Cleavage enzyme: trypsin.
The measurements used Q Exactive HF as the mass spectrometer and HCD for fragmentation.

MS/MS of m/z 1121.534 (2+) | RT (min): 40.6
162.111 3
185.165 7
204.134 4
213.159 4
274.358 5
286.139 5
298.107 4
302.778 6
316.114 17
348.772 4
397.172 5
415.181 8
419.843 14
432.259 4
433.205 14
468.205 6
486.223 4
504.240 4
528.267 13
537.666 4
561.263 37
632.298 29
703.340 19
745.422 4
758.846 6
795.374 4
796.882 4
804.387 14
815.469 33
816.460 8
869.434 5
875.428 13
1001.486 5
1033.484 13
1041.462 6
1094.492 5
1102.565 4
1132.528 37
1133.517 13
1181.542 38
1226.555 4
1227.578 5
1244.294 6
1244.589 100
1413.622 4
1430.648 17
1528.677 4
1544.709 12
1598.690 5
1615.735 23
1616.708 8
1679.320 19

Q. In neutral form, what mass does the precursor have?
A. 2241.053 Da, calculated as (m/z − 1.00728) × 2.

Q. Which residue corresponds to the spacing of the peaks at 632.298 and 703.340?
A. The gap comes to 71.042. The residue that fits is alanine (A), residue mass 71.037.

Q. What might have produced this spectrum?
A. VIEGEVANGEPNGTATAAGAGGDGK
Est. probability: 99%
Competing matches: none

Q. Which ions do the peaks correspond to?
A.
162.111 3 ?
185.165 7 a2
204.134 4 y2
213.159 4 b2
274.358 5 ?
286.139 5 internal GEV
298.107 4 ?
302.778 6 ?
316.114 17 internal EGE
348.772 4 ?
397.172 5 ?
415.181 8 internal EGEV
419.843 14 ?
432.259 4 ?
433.205 14 y5
468.205 6 ?
486.223 4 y6-H2O
504.240 4 y6
528.267 13 b5
537.666 4 ?
561.263 37 y7
632.298 29 y8
703.340 19 y9
745.422 4 ?
758.846 6 ?
795.374 4 ?
796.882 4 ?
804.387 14 y10
815.469 33 ?
816.460 8 ?
869.434 5 b9
875.428 13 y11
1001.486 5 ?
1033.484 13 y13
1041.462 6 ?
1094.492 5 ?
1102.565 4 ?
1132.528 37 ?
1133.517 13 ?
1181.542 38 ?
1226.555 4 ?
1227.578 5 y15-NH3
1244.294 6 ?
1244.589 100 y15
1413.622 4 y17-NH3
1430.648 17 y17
1528.677 4 ?
1544.709 12 y18
1598.690 5 y19-NH3
1615.735 23 y19
1616.708 8 ?
1679.320 19 ?

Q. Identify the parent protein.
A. Isoform C of Arginine kinase 1 (Argk1, P48610-4), residues 13 to 37.